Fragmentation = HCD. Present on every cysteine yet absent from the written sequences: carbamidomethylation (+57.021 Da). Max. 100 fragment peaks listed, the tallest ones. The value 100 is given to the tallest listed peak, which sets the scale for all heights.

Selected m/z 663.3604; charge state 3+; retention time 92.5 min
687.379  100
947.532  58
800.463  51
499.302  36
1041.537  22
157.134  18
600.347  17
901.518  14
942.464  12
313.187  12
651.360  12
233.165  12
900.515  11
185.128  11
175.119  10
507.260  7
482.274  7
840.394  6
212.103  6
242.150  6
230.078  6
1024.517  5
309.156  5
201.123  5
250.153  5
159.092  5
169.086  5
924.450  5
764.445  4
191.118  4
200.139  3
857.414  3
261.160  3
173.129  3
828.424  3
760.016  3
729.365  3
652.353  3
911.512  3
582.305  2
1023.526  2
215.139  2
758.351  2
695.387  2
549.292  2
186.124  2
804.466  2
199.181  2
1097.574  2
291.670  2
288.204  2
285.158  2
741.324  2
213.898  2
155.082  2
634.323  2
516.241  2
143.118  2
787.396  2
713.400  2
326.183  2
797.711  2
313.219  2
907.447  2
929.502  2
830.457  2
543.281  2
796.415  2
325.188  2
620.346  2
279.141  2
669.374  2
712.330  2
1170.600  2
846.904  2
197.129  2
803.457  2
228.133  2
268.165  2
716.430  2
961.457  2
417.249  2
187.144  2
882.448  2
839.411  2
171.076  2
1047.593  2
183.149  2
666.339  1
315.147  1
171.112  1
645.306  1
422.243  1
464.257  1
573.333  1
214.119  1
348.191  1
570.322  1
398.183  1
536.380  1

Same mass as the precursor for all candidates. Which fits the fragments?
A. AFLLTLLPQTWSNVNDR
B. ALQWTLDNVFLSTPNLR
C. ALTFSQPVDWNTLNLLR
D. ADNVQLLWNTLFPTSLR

ALQWTLDNVFLSTPNLR, option B. Count of matched b and y ions: 2 for A, 14 for B, 3 for C and 5 for D.

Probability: 99%
Peak annotations: a2 (157.134); imm. W (159.092); int(LS-CO) (173.129); y1 (175.119); b2 (185.128); int(NV-CO) (186.124); int(TL-CO) (187.144); int(TL-H2O) (197.129); int(NL-CO) (200.139); int(LS) (201.123); int(PN) (212.103); int(NV) (214.119); int(TL) (215.139); int(NL) (228.133); int(DN) (230.078); int(FL-CO) (233.165); int(LQ) (242.150); y4^2+ (250.153); int(FL) (261.160); y2 (288.204); y5-H2O^2+ (291.670); b3 (313.187); int(QW) (315.147); int(PNL) (325.188); int(FLS) (348.191); y4-NH3 (482.274); y4 (499.302); b5-H2O (582.305); y5 (600.347); y6-H2O (669.374); y6 (687.379); b6-H2O (695.387); b6 (713.400); y7 (800.463); b7 (828.424); b8-H2O (924.450); b8 (942.464); y8 (947.532); b9-H2O (1023.526); b9-NH3 (1024.517); b9 (1041.537); b10-H2O (1170.600)